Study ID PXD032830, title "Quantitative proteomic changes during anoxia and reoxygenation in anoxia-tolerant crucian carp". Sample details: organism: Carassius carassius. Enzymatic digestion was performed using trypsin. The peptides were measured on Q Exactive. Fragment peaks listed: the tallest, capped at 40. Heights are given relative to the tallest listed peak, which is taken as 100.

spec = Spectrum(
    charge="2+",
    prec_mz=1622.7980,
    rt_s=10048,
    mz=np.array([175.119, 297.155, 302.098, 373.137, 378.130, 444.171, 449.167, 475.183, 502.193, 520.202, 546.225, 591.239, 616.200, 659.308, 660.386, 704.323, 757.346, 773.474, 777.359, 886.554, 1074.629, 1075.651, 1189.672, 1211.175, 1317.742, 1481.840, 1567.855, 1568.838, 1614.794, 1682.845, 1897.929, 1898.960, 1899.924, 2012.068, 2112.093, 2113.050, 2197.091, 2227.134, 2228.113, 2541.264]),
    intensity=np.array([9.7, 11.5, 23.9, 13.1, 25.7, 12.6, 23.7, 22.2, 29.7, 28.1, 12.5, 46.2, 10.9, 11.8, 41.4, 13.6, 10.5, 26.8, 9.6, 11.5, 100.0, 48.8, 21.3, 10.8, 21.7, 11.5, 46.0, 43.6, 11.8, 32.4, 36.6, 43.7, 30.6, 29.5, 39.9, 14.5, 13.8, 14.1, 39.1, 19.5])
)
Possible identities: {"AAFDDAIAELDTLSEDSYKDSTLIMQLLR": "confident"}
Formula: C141H226N34O51S
Theoretical neutral mass: 3243.5857 Da
Mass error: -1.3 ppm
Intensity explained: 64%
Bond coverage: 16 of 28
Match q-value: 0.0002
Measured neutral mass: 3243.581 Da
Order not shown by the fragments: A1-D5, A8-L10, S14-E15, S17-Y18, S21-T22, M25-L28
Assigned peaks: 175.119 (y(1) +R), 660.386 (y(5)), 773.474 (y(6) +I), 886.554 (y(7) +L), 1074.629 (y(9) +ST), 1189.672 (y(10) +D), 1317.742 (y(11) +K), 1567.855 (y(13) +SY), 1682.845 (y(14) +D), 1898.960 (y(16) +SE), 2012.068 (y(17) +L), 2113.050 (y(18) +T), 2228.113 (y(19) +D), 2541.264 (y(22) +AEL), 520.202 (b(5)), 591.239 (b(6) +A), 704.323 (b(7) +I), 502.193 (b(5)-H2O), 757.346 (b(8)-H2O), 302.098 (internal DDA), 378.130 (internal FDD), 449.167 (internal AFDD)